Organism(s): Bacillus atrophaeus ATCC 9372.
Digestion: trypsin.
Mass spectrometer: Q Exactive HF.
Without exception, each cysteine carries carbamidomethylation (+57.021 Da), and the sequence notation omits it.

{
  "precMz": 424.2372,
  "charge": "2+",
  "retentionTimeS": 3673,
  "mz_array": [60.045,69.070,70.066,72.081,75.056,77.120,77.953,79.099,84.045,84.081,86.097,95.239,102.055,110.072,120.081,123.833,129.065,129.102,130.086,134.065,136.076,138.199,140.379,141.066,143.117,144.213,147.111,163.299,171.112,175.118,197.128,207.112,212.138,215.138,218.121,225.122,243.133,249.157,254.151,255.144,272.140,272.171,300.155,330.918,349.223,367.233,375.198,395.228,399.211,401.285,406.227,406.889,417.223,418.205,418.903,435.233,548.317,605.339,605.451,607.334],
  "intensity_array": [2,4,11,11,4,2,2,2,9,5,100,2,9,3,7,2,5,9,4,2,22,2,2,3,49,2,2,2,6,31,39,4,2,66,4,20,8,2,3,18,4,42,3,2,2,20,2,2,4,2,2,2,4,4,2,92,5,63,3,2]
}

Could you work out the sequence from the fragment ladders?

Precursor m/z 424.2372 at 2+ works out to 846.460 Da neutral mass.

Take water plus a proton (19.018) as the start and read the y series from the C-terminus:
y1 175.118: +156.100 = R
y2 272.171: +97.053 = P
y3 435.233: +163.062 = Y
y4 548.317: +113.084 = L/I
y5 605.339: +57.022 = G
Taking the last y ion from MH+ leaves 242.13 = tentatively E + L/I, or K + N, order unknown

The b ions, taken from the N-terminus, build up from a proton (1.007):
b2 243.133: +242.126 = tentatively E + L/I, or K + N, order unknown
b3 300.155: +57.022 = G

Result: <242.126>GLYPR, incomplete where a mass is shown. Each L may be isoleucine.

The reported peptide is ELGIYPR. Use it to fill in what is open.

EL weighs 242.127, for the gap of 242.126.
The peptide's calculated mass is 846.460 Da.

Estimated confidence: 0.99
Annotation: 70.066: imm(P); 84.045: imm(E-H2O); 86.097: imm(L/I); 102.055: a1; 136.076: imm(Y); 143.117: LG-CO internal; 171.112: LG internal; 175.118: y1; 215.138: a2; 225.122: b2-H2O; 243.133: b2; 255.144: y2-NH3; 272.171: y2; 300.155: b3; 395.228: b4-H2O; 417.223: y3-H2O; 418.205: y3-NH3; 435.233: y3; 548.317: y4; 605.339: y5